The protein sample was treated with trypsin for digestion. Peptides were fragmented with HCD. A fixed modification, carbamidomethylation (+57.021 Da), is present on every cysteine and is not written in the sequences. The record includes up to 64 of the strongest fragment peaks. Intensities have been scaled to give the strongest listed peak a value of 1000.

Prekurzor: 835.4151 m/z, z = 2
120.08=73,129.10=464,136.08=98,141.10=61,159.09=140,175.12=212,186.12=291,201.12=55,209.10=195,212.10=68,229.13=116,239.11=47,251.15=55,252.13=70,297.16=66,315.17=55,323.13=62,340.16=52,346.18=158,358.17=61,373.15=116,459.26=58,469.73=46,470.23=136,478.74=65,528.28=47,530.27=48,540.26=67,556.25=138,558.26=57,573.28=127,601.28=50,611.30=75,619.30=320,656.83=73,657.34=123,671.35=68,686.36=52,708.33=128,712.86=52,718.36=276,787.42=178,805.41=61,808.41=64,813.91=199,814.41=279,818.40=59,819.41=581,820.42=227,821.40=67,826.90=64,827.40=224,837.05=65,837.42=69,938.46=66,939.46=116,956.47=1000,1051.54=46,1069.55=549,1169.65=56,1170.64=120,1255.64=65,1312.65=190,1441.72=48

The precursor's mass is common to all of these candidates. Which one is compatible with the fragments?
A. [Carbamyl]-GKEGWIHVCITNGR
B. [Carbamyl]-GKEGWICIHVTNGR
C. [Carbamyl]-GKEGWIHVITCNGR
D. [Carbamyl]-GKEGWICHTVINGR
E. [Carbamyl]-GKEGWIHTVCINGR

The answer is E. b and y ion matches: 13 for A, 12 for B, 13 for C, 13 for D and 15 for E.

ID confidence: 99%
Annotation:
y1 +R 175.12
y3 +NG 346.18
y4 +I 459.26
y5 +C 619.30
y6 +V 718.36
y7 +T 819.41
y8 +H 956.47
y8++ 478.74
y9 +I 1069.55
y10 +W 1255.64
y11 +G 1312.65
y11++ 656.83
b2 +[Carbamyl]-GK 229.13
b3 +E 358.17
b5 +GW 601.28
y8-H2O 938.46
y8-H2O++ 469.73
b2-NH3 212.10
b3-H2O 340.16
a5 573.28
precursor-NH3++ 826.90
int TV 201.12
int HT 239.11
int IH 251.15
int KEG-H2O 297.16
int KEG 315.17
int EGW 373.15
immonium W 159.09